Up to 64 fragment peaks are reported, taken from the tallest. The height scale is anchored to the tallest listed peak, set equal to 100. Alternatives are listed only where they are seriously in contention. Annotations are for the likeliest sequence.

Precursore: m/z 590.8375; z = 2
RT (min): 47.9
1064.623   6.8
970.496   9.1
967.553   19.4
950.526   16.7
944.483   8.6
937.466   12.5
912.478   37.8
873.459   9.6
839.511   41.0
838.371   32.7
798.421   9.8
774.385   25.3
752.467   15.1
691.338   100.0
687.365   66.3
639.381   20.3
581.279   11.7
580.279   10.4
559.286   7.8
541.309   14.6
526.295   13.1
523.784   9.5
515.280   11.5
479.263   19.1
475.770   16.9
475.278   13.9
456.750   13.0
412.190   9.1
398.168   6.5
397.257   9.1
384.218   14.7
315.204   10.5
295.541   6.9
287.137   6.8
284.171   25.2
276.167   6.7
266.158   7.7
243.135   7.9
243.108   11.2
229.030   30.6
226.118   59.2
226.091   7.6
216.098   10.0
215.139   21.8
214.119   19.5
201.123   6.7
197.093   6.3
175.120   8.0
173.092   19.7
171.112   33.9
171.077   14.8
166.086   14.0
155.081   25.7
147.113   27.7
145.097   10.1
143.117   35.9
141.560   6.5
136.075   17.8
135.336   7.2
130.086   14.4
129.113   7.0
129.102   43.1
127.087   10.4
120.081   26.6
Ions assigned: 129.102 y1-H2O | 130.086 y1-NH3 | 147.113 y1 | 197.093 b2-NH3 | 214.119 b2 | 284.171 y2 | 397.257 y3 | 412.190 b4-NH3 | 475.278 y8-H2O²⁺ | 475.770 y8-NH3²⁺ | 526.295 y4 | 541.309 y9²⁺ | 639.381 y5 | 752.467 y6 | 839.511 y7 | 950.526 y8-NH3 | 967.553 y8
What it could be:
1. VNQSLLELHK	near certain, 99%
Modifications: none
Elemental formula: C52H89N15O16
Calculated monoisotopic mass: 1179.6612 Da
Intensity explained: 28%
Source protein: Ferritin heavy chain (FTH1, P02794)
Location: 111-120
Taxon: Homo sapiens
Cleavage: one end was not made by the enzyme
Order not fixed by the main ion series: none

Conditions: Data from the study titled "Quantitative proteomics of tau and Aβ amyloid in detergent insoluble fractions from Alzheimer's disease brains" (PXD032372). The origin of the sample is Homo sapiens. Experimental condition: material: frontal cortex; clinical group: Alzheimer's disease. Proteolysis was carried out with trypsin. Instrument used: Orbitrap Eclipse. Fragmentation used: HCD.